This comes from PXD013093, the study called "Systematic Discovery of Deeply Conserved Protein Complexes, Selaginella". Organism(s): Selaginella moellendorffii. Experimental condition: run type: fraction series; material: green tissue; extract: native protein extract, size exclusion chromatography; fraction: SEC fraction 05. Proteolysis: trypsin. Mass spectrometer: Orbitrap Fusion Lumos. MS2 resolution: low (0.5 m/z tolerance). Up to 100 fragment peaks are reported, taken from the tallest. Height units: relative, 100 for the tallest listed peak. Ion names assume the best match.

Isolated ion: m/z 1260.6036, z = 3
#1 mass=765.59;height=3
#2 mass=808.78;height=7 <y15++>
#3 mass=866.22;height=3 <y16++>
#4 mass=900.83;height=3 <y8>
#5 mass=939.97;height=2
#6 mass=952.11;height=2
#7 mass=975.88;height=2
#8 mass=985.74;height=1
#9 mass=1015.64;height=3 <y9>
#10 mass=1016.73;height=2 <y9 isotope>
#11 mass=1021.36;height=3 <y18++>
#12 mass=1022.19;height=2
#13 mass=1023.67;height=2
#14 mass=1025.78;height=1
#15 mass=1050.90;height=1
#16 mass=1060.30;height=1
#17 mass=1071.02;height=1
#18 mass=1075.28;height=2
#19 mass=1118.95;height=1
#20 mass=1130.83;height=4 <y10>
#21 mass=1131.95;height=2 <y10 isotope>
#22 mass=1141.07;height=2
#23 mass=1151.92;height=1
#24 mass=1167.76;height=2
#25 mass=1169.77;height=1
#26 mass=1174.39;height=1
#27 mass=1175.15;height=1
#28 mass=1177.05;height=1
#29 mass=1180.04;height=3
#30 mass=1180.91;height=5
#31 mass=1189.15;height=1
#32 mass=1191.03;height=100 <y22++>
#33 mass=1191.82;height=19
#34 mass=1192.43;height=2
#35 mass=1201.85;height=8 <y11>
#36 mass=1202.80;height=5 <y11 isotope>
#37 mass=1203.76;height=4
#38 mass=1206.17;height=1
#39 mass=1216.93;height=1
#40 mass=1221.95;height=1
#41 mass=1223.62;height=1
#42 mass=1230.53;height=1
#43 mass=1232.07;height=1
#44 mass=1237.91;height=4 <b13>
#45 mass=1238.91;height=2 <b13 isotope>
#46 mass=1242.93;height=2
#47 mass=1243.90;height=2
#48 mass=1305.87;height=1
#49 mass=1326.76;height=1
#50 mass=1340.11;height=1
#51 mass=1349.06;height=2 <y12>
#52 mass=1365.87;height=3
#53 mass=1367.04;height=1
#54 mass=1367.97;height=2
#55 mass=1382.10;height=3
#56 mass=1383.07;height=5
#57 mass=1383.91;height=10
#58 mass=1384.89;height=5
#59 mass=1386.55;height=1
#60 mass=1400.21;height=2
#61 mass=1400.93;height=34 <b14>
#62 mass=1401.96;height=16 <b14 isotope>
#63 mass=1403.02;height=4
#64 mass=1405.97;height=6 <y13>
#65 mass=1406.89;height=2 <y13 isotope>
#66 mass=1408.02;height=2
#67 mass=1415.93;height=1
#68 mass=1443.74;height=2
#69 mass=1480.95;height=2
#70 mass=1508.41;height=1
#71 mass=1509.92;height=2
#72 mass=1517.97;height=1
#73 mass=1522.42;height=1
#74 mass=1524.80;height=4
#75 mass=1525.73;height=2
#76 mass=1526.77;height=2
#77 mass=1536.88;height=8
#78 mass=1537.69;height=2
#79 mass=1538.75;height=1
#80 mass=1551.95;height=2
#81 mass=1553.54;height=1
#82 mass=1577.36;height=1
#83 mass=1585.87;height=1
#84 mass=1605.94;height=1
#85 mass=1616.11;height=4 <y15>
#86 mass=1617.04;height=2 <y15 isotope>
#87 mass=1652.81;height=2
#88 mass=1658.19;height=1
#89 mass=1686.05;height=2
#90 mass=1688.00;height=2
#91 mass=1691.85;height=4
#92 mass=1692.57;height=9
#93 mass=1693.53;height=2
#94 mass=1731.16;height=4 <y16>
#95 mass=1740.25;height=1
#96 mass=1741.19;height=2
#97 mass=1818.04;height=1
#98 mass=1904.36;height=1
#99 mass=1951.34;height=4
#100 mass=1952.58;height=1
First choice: INGLPDVGEGGDLYPGGQYFDPLGFADDPETLAELK
Reliability: 90%
Molecular formula: C171H251N39O58 | Calculated mass: 3778.7890 Da | Backbone bonds with an ion: 11 of 35 | Neutral mass: 3778.789 Da | Order taken from the database: I1-L13, P15-Q18, Y19-F20, P22-L23, P29-K36